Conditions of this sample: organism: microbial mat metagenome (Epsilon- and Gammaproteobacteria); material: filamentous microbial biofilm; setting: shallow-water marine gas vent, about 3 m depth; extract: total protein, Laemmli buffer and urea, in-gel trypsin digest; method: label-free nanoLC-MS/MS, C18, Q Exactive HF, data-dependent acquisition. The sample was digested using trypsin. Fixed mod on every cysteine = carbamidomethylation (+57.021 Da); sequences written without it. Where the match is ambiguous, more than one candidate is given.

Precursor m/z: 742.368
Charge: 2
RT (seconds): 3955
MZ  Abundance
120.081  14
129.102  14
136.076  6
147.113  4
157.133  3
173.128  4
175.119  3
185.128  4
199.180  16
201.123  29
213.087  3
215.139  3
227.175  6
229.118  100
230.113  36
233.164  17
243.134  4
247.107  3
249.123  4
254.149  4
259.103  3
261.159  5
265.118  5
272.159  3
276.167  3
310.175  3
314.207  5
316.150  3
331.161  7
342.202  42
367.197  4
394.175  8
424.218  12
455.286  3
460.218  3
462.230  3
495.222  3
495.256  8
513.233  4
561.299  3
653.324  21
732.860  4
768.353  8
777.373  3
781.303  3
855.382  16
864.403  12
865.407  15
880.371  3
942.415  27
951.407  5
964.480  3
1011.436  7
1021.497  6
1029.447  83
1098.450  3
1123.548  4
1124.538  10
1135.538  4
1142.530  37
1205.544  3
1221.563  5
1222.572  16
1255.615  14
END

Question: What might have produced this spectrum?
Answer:
  VEIISSSDGTAGGYK, 99%

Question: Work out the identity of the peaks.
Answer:
129.102,y1-H2O+
136.076,imm Y
147.113,y1+
199.180,internal II-CO
201.123,a2+
215.139,internal EI-CO
227.175,internal II
229.118,b2+
230.113,internal GTA
243.134,internal EI
310.175,y2+
314.207,a3+
342.202,b3+
367.197,y3+
424.218,y4+
455.286,b4+
495.256,y5+
653.324,y7+
768.353,y8+
855.382,y9+
942.415,y10+
1011.436,y11-H2O+
1029.447,y11+
1142.530,y12+
1255.615,y13+

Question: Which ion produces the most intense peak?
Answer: The annotation at m/z 229.118 is b2+, which stands for the first 2 residues (VE), charge 1+.